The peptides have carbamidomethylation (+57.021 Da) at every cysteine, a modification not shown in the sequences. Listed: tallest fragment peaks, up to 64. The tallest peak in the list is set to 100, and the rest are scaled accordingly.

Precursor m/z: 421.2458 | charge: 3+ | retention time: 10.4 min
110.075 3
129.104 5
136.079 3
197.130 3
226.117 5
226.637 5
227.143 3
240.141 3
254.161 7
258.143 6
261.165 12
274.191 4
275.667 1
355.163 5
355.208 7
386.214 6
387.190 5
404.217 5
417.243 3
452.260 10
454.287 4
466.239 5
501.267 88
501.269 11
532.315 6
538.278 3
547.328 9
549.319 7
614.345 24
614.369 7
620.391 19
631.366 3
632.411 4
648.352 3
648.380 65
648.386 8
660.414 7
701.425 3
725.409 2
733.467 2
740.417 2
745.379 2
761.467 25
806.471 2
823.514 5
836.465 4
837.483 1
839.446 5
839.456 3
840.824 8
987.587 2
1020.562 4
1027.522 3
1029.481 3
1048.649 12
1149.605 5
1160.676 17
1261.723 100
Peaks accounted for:
mz,ion
404.22,y3
501.27,y4
614.35,y5
532.32,y9++
1160.68,y10
355.21,b3
452.26,b4
226.64,b4++
549.32,b5
648.38,b6
761.47,b7
258.14,y2-H2O
387.19,y3-NH3
620.39,a6
733.47,a7
631.37,precursor++
1261.72,precursor
197.13,internal-PV
226.12,internal-PQ
254.16,internal-PR
355.16,internal-PQE
660.41,internal-PRPPVL
Peptide: TPRPPVLPQEK (secure)
Formula: C57H96N16O16
Calculated monoisotopic mass: 1260.7190 Da
Precursor mass error: -2.7 ppm
Share of listed intensity explained: 72%
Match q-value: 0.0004
Protein: Filamin-A (TASK_LOCUS3912, A0A158R7I3)
Residues: 1318-1328
Neutral mass: 1260.716 Da

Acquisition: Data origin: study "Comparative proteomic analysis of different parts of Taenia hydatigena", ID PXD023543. The sample is from Taenia hydatigena. The digest was prepared with trypsin. The spectra were recorded on TripleTOF 5600.